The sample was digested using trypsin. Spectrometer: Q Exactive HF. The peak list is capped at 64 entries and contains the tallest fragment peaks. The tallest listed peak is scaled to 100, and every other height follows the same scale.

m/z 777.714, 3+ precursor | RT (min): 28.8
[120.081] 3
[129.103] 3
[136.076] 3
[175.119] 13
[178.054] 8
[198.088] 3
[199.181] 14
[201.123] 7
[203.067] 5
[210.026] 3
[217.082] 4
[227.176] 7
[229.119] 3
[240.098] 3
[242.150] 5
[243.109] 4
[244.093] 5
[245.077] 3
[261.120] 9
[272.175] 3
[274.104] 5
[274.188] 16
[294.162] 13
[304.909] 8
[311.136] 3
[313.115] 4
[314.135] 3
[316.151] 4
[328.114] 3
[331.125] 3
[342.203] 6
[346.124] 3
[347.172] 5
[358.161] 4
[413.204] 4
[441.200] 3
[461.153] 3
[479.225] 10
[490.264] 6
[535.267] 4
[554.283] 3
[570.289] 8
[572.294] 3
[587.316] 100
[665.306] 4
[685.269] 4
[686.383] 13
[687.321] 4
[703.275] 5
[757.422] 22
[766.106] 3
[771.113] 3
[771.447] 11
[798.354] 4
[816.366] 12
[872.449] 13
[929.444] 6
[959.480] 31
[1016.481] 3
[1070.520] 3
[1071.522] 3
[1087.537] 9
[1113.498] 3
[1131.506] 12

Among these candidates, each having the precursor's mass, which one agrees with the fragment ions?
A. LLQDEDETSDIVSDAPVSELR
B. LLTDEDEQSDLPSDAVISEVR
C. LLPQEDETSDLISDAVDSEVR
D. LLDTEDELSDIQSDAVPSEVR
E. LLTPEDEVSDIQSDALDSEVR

(D)
Looking at matched b and y ions, we get 3 for A, 7 for B, 4 for C, 18 for D and 4 for E.

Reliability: 99%
Fragment matches:
y5 587.316
y9 959.480
y7 757.422
y2 274.188
a2 199.181
y1 175.119
y6 686.383
y8 872.449
y5^2+ 294.162
b7 816.366
b10 1131.506
y10 1087.537
y5-NH3 570.289
b2 227.176
int(LS) 201.123
b8 929.444
y4 490.264
b3 342.203
int(IQ) 242.150
int(SD) 203.067
int(SDA) 274.104
int(DEL) 358.161
b7-H2O 798.354
int(DT) 217.082
int(LSD) 316.151
int(VPSE) 413.204
b6 687.321
int(QSD-H2O) 313.115
y10-H2O^2+ 535.267
y10-NH3 isotope 1071.522
int(PSE) 314.135
y10-NH3 1070.520
b10-H2O 1113.498
int(QSD) 331.125
int(DTE-H2O) 328.114
b5 572.294
int(DTED) 461.153
b9 1016.481
int(DTE) 346.124
b5-H2O 554.283
int(LD) 229.119
int(ED) 245.077